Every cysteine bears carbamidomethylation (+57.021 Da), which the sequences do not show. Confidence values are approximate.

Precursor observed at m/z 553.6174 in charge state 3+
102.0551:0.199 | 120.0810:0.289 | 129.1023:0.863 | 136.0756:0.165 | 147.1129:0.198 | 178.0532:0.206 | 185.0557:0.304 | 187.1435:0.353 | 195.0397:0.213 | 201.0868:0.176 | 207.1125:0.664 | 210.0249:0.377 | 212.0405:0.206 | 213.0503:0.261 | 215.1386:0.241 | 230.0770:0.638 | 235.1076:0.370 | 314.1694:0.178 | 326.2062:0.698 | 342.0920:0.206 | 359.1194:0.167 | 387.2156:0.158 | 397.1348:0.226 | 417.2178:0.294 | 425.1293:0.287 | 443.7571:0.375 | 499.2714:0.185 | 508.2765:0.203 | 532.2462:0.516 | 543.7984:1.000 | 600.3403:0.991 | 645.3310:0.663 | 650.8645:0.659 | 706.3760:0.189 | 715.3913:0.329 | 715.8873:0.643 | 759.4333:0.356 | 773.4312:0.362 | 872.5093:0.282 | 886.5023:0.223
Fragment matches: immonium E (102.0551) | int. TL-CO (187.1435) | int. AE (201.0868) | b2-NH3 (213.0503) | int. TL (215.1386) | b2 (230.0770) | int. LAE (314.1694) | b3-NH3 (342.0920) | b3 (359.1194) | y6 2+ (387.2156) | y3 (417.2178) | y7 2+ (443.7571) | y8-H2O 2+ (499.2714) | y8 2+ (508.2765) | y4 (532.2462) | y9 2+ (543.7984) | y10 2+ (600.3403) | y5 (645.3310) | y11 2+ (650.8645) | y12-H2O 2+ (706.3760) | y12 2+ (715.3913) | y6 (773.4312) | y7 (886.5023)
Interpretation: DNETLAELKIDNQR
How sure: 0.99
PTMs: none; Formula: C68H115N21O27; Theoretical neutral mass: 1657.8271 Da; Bonds covered: 10 of 13; Protein: Tropomodulin-3 (TMOD3, Q9NYL9); Position in protein: 281-294

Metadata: Derived from Homo sapiens. Experimental condition: strain: HUVEC; material: endothelial cell lysate immunoprecipitate; genotype: p130Cas 15F mutant overexpression; treatment: VEGF; time: 10 min; extract: p130Cas IP; method: nanoLC-MS/MS Q Exactive, label-free DDA. The proteins were cleaved with trypsin. Fragmentation used: HCD.